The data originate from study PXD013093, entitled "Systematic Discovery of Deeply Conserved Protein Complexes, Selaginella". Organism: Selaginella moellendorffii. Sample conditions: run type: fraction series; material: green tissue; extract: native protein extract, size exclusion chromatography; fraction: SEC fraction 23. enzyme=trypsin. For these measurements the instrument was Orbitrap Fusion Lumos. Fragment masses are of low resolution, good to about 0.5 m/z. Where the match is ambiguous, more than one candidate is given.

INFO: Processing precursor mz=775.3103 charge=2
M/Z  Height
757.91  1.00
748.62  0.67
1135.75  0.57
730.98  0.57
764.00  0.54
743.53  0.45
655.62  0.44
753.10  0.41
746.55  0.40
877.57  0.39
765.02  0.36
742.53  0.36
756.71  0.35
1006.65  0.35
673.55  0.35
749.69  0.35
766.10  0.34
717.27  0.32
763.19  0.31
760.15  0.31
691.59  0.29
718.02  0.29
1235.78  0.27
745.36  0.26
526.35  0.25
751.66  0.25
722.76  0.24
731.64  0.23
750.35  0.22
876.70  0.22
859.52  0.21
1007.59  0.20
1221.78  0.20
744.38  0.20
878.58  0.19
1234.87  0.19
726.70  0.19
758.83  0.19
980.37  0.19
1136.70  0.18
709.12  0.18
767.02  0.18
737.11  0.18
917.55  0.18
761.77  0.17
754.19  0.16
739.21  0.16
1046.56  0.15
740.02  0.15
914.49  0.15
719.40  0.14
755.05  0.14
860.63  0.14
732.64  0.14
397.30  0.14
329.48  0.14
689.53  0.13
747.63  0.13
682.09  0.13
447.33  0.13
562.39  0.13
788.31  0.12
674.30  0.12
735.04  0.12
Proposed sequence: EGEVEEGEEDNKDA, almost certain, 99%
Molecular formula: C60H92N16O32
Calculated mass: 1548.6064 Da
Mass error: -0.2 ppm
Explained intensity: 25%
Species: Selaginella moellendorffii
Measured neutral mass: 1548.606 Da
Assigned peaks: 447.33 is y4, 526.35 is b5-H2O, 562.39 is y5, 673.55 is b6, 691.59 is y6, 730.98 is b13^2, 859.52 is b8, 860.63 is b8+i, 877.57 is y8, 878.58 is y8+i, 1006.65 is y9, 1007.59 is y9+i, 1135.75 is y10, 1136.70 is y10+i, 1234.87 is y11